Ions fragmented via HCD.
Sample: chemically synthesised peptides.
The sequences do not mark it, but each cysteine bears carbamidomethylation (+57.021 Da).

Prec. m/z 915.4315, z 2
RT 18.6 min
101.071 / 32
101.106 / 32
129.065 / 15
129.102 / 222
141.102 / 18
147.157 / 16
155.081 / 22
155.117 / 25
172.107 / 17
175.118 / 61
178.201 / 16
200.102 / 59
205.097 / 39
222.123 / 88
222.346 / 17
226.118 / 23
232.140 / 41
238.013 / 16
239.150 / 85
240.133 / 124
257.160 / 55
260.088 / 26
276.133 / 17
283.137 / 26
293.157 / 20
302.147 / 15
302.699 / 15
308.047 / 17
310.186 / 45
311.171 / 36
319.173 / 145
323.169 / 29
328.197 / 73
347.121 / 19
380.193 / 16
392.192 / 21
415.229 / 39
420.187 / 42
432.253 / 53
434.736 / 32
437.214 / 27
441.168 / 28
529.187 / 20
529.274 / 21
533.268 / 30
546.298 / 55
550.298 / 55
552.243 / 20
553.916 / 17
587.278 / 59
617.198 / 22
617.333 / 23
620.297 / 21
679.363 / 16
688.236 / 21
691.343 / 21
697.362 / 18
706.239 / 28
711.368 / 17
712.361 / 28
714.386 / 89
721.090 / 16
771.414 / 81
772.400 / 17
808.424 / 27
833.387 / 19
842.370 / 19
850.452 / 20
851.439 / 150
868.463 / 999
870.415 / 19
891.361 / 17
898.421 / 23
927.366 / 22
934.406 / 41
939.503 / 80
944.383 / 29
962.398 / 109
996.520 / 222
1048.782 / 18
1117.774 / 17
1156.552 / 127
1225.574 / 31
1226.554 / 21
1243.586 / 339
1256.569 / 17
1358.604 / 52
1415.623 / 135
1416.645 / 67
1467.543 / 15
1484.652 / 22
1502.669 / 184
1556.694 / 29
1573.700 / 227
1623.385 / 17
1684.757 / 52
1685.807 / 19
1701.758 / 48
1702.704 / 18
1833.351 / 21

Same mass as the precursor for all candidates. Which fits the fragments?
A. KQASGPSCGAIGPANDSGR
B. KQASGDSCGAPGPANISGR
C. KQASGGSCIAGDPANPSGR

B, which is KQASGDSCGAPGPANISGR.

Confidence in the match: firm
Identified fragments: immonium Q (101.07), a1 (101.11), internal GA (129.07), internal PG (155.08), internal QA-CO (172.11), y1 (175.12), internal QA (200.10), internal GAP (226.12), y2 (232.14), b2-H2O (239.15), b2-NH3 (240.13), b2 (257.16), internal SGD (260.09), internal PAN (283.14), y3-NH3 (302.15), b3-H2O (310.19), b3-NH3 (311.17), y3 (319.17), internal APGP (323.17), b3 (328.20), internal SGDS (347.12), b4 (415.23), y4 (432.25), y9^2 (434.74), internal PGPAN (437.21), y5-NH3 (529.27), y5 (546.30), internal PGPANI (550.30), b6 (587.28), y6 (617.33), y7-NH3 (697.36), y7 (714.39), y8 (771.41), y18-H2O^2 (842.37), y9-H2O (850.45), y9-NH3 (851.44), y9 (868.46), b9 (891.36), a10 (934.41), y10 (939.50), b10-H2O (944.38), b10 (962.40), y11 (996.52), y12 (1156.55), y13-H2O (1225.57), y13-NH3 (1226.55), y13 (1243.59), y14 (1358.60), y15 (1415.62), y16-H2O (1484.65), y16 (1502.67), y17-NH3 (1556.69), y17 (1573.70), y18 (1701.76)